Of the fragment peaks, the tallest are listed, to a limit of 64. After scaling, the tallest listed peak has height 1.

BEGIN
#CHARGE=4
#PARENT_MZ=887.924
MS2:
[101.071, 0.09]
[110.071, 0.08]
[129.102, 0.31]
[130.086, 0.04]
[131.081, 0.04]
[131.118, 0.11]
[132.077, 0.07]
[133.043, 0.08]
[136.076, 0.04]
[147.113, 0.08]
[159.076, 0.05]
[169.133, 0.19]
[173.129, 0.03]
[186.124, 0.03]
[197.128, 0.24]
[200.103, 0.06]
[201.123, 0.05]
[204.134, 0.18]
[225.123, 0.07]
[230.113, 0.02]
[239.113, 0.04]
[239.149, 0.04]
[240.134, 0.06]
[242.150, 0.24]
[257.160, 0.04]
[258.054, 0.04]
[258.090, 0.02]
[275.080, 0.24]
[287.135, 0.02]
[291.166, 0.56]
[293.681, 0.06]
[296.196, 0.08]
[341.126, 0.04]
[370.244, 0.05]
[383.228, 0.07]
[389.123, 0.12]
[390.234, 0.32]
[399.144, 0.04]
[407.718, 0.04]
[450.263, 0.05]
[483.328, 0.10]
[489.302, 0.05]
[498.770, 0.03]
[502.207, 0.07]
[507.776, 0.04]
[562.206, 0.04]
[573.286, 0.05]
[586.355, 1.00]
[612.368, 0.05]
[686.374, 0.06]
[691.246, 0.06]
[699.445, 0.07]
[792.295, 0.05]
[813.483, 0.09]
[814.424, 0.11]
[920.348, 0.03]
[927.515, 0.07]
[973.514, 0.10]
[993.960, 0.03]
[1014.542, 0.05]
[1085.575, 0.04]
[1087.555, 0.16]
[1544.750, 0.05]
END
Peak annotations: [(586.355, "y6"), (291.166, "y3"), (390.234, "y4"), (129.102, "y1-H2O"), (197.128, "PV internal"), (242.150, "b2"), (275.080, "NC(cam) internal"), (169.133, "PV-CO internal"), (204.134, "y2"), (1087.555, "y10"), (389.123, "NC(cam)N internal"), (814.424, "b7"), (483.328, "b4"), (973.514, "y9"), (813.483, "y8"), (101.071, "imm. Q"), (296.196, "PVV internal"), (110.071, "imm. H"), (147.113, "y1"), (133.043, "imm. C(cam)"), (225.123, "b2-NH3"), (927.515, "b8"), (502.207, "NC(cam)NI internal"), (383.228, "PVVS internal"), (699.445, "y7"), (293.681, "y6^2+"), (200.103, "AQ internal"), (1014.542, "b9"), (159.076, "SA internal"), (489.302, "y5"), (201.123, "IS internal"), (370.244, "b3"), (612.368, "b5"), (1544.750, "y14"), (239.113, "HT internal"), (407.718, "b7^2+"), (130.086, "y1-NH3"), (131.081, "SA-CO internal"), (136.076, "imm. Y"), (562.206, "YC(cam)HT internal"), (507.776, "b9^2+"), (1085.575, "b10"), (257.160, "QK internal"), (399.144, "C(cam)HT internal"), (498.770, "b9-H2O^2+"), (173.129, "IS-CO internal"), (186.124, "y2-H2O"), (993.960, "b17-H2O^2+"), (258.090, "PC(cam) internal"), (287.135, "SAQ internal"), (230.113, "QT internal")]
First choice: IQKLESDISAQTEYC(cam)HTPC(cam)TVNC(cam)NIPVVSGK (very strong)
Explained intensity: 89% | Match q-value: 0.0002 | Protein match: Fibrinogen beta chain (Fgb, P14480) | Residues: 197-227 | Organism: Rattus norvegicus | Neutral mass: 3547.667 Da

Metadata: The analysed material came from Rattus norvegicus. Protease for the digest: trypsin.